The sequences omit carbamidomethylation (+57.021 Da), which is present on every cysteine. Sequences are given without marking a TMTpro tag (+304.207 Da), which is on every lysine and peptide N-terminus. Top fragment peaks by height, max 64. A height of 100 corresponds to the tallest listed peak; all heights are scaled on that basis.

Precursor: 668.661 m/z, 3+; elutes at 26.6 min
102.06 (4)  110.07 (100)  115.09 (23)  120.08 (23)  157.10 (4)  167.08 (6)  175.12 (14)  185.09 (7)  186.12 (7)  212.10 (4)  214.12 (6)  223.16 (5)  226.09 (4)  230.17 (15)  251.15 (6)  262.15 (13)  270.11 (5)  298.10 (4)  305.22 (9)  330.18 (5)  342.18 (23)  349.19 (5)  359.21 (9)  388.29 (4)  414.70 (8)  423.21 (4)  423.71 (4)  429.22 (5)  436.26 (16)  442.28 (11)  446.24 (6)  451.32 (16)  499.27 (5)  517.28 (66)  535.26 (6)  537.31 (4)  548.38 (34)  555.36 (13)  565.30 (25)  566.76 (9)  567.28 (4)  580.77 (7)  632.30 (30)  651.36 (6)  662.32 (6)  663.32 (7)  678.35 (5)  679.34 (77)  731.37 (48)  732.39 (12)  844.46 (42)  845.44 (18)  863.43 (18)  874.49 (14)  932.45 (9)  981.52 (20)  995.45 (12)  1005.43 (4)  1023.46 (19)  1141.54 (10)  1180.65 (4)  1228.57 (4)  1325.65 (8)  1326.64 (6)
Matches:
  MENPSCHLVDASPSR (99%)
Modifications: only the fixed ones
Calculated mass: 2002.9525 Da
Matched intensity: 69%
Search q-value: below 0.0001
Protein: UMP-CMP kinase 2, mitochondrial (Cmpk2, Q3U5Q7)
Protein positions: 417-431
Taxon: Mus musculus
Observed mass: 2002.961 Da
Stretches of unproven order: none
Assignments:
- immonium E, 102.06
- immonium H, 110.07
- PS-CO internal, 157.10
- PS-H2O internal, 167.08
- y1, 175.12
- PS internal, 185.09
- NP internal, 212.10
- HL-CO internal, 223.16
- HL internal, 251.15
- y2, 262.15
- CH-CO internal, 270.11
- CH internal, 298.10
- whole tag, 305.22
- y3-NH3, 342.18
- y3, 359.21
- y4-NH3, 429.22
- b1, 436.26
- y4, 446.24
- y5-H2O, 499.27
- y5, 517.28
- a2, 537.31
- b2, 565.30
- b7^2+, 580.77
- y6, 632.30
- a3, 651.36
- b3-NH3, 662.32
- y12^2+, 663.32
- b3, 679.34
- y7, 731.37
- y8, 844.46
- b5, 863.43
- y9, 981.52
- b6, 1023.46
- y10, 1141.54
- y11, 1228.57
- y12, 1325.65

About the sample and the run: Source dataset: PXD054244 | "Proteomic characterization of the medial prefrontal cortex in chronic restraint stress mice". The sample comes from Mus musculus. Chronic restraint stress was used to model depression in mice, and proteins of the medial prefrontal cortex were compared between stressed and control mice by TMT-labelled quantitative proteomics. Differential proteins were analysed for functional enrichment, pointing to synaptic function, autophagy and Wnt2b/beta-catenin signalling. The sample: material: medial prefrontal cortex. Protease: trypsin. Measurements were performed with Orbitrap Fusion Lumos as the instrument.